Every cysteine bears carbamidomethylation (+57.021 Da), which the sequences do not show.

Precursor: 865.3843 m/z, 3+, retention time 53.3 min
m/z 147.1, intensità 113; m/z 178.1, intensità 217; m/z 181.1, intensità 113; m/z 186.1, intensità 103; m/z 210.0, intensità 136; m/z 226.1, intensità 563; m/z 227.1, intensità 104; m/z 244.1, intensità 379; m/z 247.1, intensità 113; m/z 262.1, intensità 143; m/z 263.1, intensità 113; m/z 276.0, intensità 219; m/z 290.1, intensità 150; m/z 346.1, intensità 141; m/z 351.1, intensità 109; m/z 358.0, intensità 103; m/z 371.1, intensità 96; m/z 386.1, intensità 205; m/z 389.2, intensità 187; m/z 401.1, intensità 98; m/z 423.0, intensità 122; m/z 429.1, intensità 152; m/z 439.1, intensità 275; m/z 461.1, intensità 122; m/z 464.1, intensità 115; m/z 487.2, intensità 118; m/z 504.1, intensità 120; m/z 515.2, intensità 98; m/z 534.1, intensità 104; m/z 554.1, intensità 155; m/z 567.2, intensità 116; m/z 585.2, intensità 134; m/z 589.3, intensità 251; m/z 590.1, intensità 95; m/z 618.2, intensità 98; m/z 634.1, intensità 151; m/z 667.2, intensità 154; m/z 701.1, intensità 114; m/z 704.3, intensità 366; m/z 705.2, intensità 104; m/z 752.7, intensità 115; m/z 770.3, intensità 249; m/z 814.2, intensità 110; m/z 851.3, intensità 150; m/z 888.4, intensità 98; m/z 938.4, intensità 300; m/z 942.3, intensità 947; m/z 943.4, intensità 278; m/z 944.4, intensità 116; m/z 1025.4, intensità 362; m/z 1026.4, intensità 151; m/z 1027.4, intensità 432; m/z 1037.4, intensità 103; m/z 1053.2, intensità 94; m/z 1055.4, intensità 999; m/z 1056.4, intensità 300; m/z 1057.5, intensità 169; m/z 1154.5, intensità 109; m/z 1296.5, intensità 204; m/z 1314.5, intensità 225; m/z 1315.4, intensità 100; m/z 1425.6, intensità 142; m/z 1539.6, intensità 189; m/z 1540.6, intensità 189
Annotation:
  1055.4 b8
  942.3 b7
  226.1 y2-H2O
  1027.4 a8
  244.1 y2
  704.3 y6
  1025.4 y9
  938.4 y8
  1056.4 b8 M+1
  943.4 b7 M+1
  439.1 y11^3
  589.3 y5
  770.3 y13^2
  1314.5 y11
  1296.5 y11-H2O
  1539.6 y13
  1540.6 y13 M+1
  389.2 b3
  667.2 b5
  429.1 y4
  1026.4 y9 M+1
  851.3 y7
  504.1 b4
  487.2 b4-NH3
  147.1 y1
  1154.5 y10
  705.2 y6 M+1
  1315.4 y11 M+1
  371.1 b3-H2O
  590.1 y5 M+1
Assignment: KLFDYCDIPQCESSFDCGKPK
Confidence: 0.99
Monoisotopic mass: 2593.1287 Da; Precursor error: +0.9 ppm; Cleavages seen: 15 of 20; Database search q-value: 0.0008; Order not shown by the fragments: K1-F3, C6-D7, P9-Q10, G18-K19

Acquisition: The protease used was trypsin. Fragmentation = HCD. Fragment masses are of low resolution, good to about 0.5 m/z.